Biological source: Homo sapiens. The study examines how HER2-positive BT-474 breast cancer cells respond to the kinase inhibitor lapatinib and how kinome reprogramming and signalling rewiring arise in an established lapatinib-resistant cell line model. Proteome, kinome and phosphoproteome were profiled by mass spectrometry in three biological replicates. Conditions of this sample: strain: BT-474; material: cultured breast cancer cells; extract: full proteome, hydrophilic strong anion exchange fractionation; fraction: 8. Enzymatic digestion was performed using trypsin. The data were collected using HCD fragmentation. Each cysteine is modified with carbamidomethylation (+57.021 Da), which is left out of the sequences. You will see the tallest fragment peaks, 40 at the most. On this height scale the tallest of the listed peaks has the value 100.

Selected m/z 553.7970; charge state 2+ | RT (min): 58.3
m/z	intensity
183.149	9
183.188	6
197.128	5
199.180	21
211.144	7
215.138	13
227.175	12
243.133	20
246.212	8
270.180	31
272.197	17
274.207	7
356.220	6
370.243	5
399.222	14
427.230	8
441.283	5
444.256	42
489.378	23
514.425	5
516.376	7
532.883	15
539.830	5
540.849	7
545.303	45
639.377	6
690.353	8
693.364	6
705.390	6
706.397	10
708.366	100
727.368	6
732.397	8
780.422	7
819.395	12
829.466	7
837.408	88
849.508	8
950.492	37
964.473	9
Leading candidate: [+43.0058]-LLEYTPTAR
Confidence in the match: 99%
Competing matches: none
PTMs: carbamylation on the N-terminus; Formula: C49H79N13O16; Intensity explained: 63%; Cleavages seen: 5 of 8; Species: Homo sapiens
Assigned peaks:
y_4	444.256
y_5	545.303
y_6	708.366
y_7	837.408
y_8	950.492
b_2	270.180
b_3	399.222
y_4-NH3	427.230
y_6-H2O	690.353
y_7-H2O	819.395
int. LE-CO	215.138
int. LE	243.133